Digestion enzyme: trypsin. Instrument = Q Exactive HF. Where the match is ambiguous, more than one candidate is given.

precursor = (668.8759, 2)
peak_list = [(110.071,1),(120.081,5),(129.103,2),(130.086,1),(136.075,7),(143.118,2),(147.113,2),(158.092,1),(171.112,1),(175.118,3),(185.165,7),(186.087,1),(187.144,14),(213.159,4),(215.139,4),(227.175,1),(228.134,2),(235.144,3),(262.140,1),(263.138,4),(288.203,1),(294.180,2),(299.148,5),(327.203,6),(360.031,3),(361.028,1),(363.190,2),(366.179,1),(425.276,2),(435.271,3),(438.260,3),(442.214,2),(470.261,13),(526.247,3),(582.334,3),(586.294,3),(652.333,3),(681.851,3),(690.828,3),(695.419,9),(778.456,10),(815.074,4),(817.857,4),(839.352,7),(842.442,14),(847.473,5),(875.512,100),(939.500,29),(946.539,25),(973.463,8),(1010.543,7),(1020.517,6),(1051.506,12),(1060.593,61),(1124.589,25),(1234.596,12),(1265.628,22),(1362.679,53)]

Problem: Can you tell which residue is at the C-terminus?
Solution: R = arginine.

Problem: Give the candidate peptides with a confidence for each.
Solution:
1) VLNAPM(ox)LFFLR - high

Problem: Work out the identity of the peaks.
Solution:
120.081 imm. F
158.092 y1-NH3
175.118 y1
185.165 a2
213.159 b2
288.203 y2
327.203 b3
435.271 y3
438.260 y7-CH4SO^2+
470.261 y7^2+
582.334 y4
695.419 y5
778.456 y6-CH4SO
875.512 y7-CH4SO
939.500 y7
1010.543 y8
1060.593 y9-CH4SO
1124.589 y9

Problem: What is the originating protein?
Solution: ABC transporter (PPAR00522_LOCUS18046, A0A7S0VC09, Polytomella parva), residues 874 to 884; the same sequence is also encoded elsewhere (other genes: 3).